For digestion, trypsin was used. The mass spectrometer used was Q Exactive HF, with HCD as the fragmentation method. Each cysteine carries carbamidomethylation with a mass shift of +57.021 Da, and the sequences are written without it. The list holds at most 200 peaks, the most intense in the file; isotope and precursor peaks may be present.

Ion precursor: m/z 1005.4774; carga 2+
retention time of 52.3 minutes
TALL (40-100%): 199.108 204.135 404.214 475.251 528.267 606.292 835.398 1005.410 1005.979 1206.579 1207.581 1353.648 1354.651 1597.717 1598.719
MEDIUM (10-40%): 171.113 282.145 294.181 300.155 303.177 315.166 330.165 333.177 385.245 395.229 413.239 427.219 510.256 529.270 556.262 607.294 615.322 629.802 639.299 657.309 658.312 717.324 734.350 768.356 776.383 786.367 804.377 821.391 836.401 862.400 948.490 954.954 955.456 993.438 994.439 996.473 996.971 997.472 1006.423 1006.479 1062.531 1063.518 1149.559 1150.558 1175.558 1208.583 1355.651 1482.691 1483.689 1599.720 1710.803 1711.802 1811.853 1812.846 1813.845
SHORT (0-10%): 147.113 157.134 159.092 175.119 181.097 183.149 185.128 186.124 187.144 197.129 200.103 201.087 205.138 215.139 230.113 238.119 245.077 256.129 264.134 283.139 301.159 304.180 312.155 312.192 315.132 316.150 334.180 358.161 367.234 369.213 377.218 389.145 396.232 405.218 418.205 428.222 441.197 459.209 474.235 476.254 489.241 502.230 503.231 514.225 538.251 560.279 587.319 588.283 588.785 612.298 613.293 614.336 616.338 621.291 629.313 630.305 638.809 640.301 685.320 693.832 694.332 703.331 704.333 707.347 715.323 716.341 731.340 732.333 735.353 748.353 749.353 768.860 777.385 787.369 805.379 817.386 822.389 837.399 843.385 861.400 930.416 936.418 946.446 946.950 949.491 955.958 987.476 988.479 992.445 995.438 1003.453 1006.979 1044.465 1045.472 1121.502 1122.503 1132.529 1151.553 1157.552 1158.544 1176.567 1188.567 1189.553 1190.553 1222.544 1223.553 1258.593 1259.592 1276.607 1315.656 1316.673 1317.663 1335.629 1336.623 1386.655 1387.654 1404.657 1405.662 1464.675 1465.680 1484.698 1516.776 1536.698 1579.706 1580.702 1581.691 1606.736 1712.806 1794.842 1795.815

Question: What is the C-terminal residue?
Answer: Lysine, K.

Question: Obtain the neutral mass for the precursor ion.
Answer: That works out to 2008.940 Da: (m/z − 1.00728) × 2.

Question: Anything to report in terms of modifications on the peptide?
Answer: No.

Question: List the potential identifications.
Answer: TPTLDEFGSNLTQMAAEGK (high)

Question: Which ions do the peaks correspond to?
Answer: y_1 +K = 147.113 | y_2 +G = 204.135 | y_3 +E = 333.177 | y_4 +A = 404.214 | y_5 +A = 475.251 | y_6 +M = 606.292 | y_7 +Q = 734.350 | y_8 +T = 835.398 | y_9 +L = 948.490 | y_10 +N = 1062.531 | y_11 +S = 1149.559 | y_12 +G = 1206.579 | y_13 +F = 1353.648 | y_14 +E = 1482.691 | y_15 +D = 1597.717 | y_16 +L = 1710.803 | y_17 +T = 1811.853 | y_18 2+ +P = 954.954 | b_2 +TP = 199.108 | b_3 +T = 300.155 | b_4 +L = 413.239 | b_5 +D = 528.267 | b_6 +E = 657.309 | b_7 +F = 804.377 | b_8 +G = 861.400 | b_11 +SNL = 1175.558 | b_12 +T = 1276.607 | b_13 +Q = 1404.657 | b_15 +MA = 1606.736 | y_2-H2O = 186.124 | y_3-H2O = 315.166 | y_3-NH3 = 316.150 | y_6-H2O = 588.283 | y_7-H2O = 716.341 | y_7-NH3 = 717.324 | y_8-H2O = 817.386 | y_11-NH3 = 1132.529 | y_12-H2O = 1188.567 | y_12-NH3 = 1189.553 | y_13-H2O = 1335.629 | y_13-NH3 = 1336.623 | y_14-H2O = 1464.675 | y_15-H2O = 1579.706 | y_15-NH3 = 1580.702 | y_18-NH3 2+ = 946.446 | b_2-H2O = 181.097 | b_3-H2O = 282.145 | b_4-H2O = 395.229 | b_5-H2O = 510.256 | b_6-H2O = 639.299 | b_7-H2O = 786.367 | b_8-H2O = 843.385 | b_9-H2O = 930.416 | b_10-H2O = 1044.465 | b_11-H2O = 1157.552 | b_12-H2O = 1258.593 | b_13-H2O = 1386.655 | a_2 = 171.113 | a_4 = 385.245 | a_6 = 629.313 | a_7 = 776.383 | prec-H2O 2+ = 996.473 | prec-NH3 2+ = 996.971 | internal-TL-CO = 187.144 | internal-TL-H2O = 197.129 | internal-AE = 201.087 | internal-TL = 215.139 | internal-TQ = 230.113 | internal-DE = 245.077 | internal-PTL-H2O = 294.181 | internal-TLD-H2O = 312.155 | internal-PTL = 312.192 | internal-TLD = 330.165 | internal-LDE = 358.161 | internal-PTLD = 427.219 | internal-TLDE = 459.209 | internal-LTQM = 474.235 | internal-PTLDE = 556.262 | internal-PTLDEF = 703.331 | y_2 isotope = 205.138 | b_3 isotope = 301.159 | y_3 isotope = 334.180 | b_4-H2O isotope = 396.232 | y_4 isotope = 405.218 | internal-PTLD isotope = 428.222 | y_5 isotope = 476.254 | b_5 isotope = 529.270 | y_6 isotope = 607.294 | b_6-H2O isotope = 640.301 | b_6 isotope = 658.312 | internal-PTLDEF isotope = 704.333 | y_7 isotope = 735.353 | a_7 isotope = 777.385 | b_7-H2O isotope = 787.369 | b_7 isotope = 805.379 | y_8 isotope = 836.401 | y_8 2nd isotope = 837.399 | y_18-NH3 2+ isotope = 946.950 | y_9 isotope = 949.491 | y_18 2+ isotope = 955.456 | y_18 2+ 2nd isotope = 955.958 | prec-NH3 2+ isotope = 997.472 | b_10-H2O isotope = 1045.472 | y_11 isotope = 1150.558 | y_11 2nd isotope = 1151.553 | b_11 isotope = 1176.567 | y_12-NH3 isotope = 1190.553 | y_12 isotope = 1207.581 | y_12 2nd isotope = 1208.583 | b_12-H2O isotope = 1259.592 | y_13 isotope = 1354.651 | y_13 2nd isotope = 1355.651 | b_13-H2O isotope = 1387.654 | b_13 isotope = 1405.662 | y_14-H2O isotope = 1465.680 | y_14 isotope = 1483.689 | y_14 2nd isotope = 1484.698 | y_15 isotope = 1598.719 | y_15 2nd isotope = 1599.720 | y_16 isotope = 1711.802 | y_16 2nd isotope = 1712.806 | y_17 isotope = 1812.846 | y_17 2nd isotope = 1813.845

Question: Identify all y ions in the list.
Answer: y1, y2, y3, y4, y5, y6, y7, y8, y9, y10, y11, y12, y13, y14, y15, y16, y17 and y18.

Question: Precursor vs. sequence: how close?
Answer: Calculated m/z 1005.4779 implies an error of -0.5 ppm.

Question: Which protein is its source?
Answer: ATP-dependent Clp protease regulatory subunit (clpC, Q55662), residues 160 to 178.

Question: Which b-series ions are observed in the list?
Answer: b2, b3, b4, b5, b6, b7, b8, b11, b12, b13 and b15.